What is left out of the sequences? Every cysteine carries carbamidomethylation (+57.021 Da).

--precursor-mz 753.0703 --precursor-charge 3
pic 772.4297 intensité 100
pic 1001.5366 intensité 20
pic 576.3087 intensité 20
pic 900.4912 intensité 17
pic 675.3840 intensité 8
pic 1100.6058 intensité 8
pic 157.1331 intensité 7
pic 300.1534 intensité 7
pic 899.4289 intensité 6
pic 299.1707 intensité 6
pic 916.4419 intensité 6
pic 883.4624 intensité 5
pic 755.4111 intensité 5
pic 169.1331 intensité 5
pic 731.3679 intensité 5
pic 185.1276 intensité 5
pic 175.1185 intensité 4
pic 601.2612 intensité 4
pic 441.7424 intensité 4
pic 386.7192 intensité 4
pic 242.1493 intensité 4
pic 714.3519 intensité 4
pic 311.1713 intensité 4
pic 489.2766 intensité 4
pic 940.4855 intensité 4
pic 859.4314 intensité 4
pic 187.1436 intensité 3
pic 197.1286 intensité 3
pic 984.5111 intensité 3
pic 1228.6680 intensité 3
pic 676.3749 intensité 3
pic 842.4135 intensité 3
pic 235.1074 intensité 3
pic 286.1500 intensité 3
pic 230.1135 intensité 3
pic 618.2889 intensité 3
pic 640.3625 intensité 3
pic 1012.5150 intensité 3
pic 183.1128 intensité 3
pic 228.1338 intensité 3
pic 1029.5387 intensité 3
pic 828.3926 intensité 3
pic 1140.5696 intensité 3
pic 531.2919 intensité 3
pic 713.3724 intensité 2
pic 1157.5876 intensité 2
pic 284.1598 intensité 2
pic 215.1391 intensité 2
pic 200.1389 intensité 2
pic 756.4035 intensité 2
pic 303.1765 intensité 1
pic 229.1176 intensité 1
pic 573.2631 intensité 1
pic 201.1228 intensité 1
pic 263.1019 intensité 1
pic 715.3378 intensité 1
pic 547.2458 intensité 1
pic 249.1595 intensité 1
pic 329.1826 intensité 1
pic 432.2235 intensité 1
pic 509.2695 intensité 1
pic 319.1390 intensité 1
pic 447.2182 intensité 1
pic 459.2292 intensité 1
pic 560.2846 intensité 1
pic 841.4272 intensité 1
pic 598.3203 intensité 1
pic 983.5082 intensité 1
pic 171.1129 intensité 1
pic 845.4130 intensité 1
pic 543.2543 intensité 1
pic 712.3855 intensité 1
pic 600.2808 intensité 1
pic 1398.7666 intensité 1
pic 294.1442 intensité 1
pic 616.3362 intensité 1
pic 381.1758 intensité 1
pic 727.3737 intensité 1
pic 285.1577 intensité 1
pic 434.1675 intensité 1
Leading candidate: ALDFGNLQGLQVTQPVSSVQR - 99%
Modified residues: none | Formula: C98H161N29O32 | Monoisotopic mass: 2256.1862 Da | Precursor error: +1.3 ppm | Cleavages seen: 17 of 20 | Source protein: Small ribosomal subunit protein eS17 (MEDL_10275, A0A8S3QLB0) | Organism: Mytilus edulis | Measured neutral mass: 2256.189 Da | Order taken from the database: A1-L2, G5-N6, S18-V19
Peak annotations: y_1+ at 175.12, y_2+ at 303.18, y_4+ at 489.28, y_5+ at 576.31, y_6+ at 675.38, y_7+ at 772.43, y_7++ at 386.72, y_8+ at 900.49, y_9+ at 1001.54, y_10+ at 1100.61, y_11+ at 1228.67, y_13+ at 1398.77, b_2+ at 185.13, b_3+ at 300.15, b_4+ at 447.22, b_6+ at 618.29, b_7+ at 731.37, b_8+ at 859.43, b_9+ at 916.44, b_10+ at 1029.54, b_11+ at 1157.59, y_2-NH3+ at 286.15, y_6-H2O++ at 329.18, y_7-NH3+ at 755.41, y_8-NH3+ at 883.46, y_8-H2O++ at 441.74, y_9-H2O+ at 983.51, y_9-NH3+ at 984.51, b_6-H2O+ at 600.28, b_6-NH3+ at 601.26, b_7-H2O+ at 713.37, b_7-NH3+ at 714.35, b_8-H2O+ at 841.43, b_8-NH3+ at 842.41, b_9-NH3+ at 899.43, b_10-NH3+ at 1012.52, b_11-NH3+ at 1140.57, a_2+ at 157.13, internal PV-CO at 169.13, internal GL at 171.11, internal VT-H2O at 183.11, internal PV at 197.13, internal NL-CO at 200.14, internal VT at 201.12, internal NL at 228.13, internal LD at 229.12, internal TQ at 230.11, internal DF-CO at 235.11, internal LQ at 242.15, internal DF at 263.10, internal PVS at 284.16, internal GNL at 285.16, internal LQG at 299.17, internal FGN at 319.14, internal FGNL at 432.22, internal DFGN at 434.17, internal PVSSVQ at 598.32

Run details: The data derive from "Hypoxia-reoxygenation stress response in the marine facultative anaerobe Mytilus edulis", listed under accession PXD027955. The sample derives from Mytilus edulis. Recorded for this sample: material: digestive gland mitochondria; extract: phosphoprotein enrichment; treatment: hypoxia-reoxygenation (10 min anoxia, 15 min reoxygenation). enzyme=trypsin. Run on Q Exactive.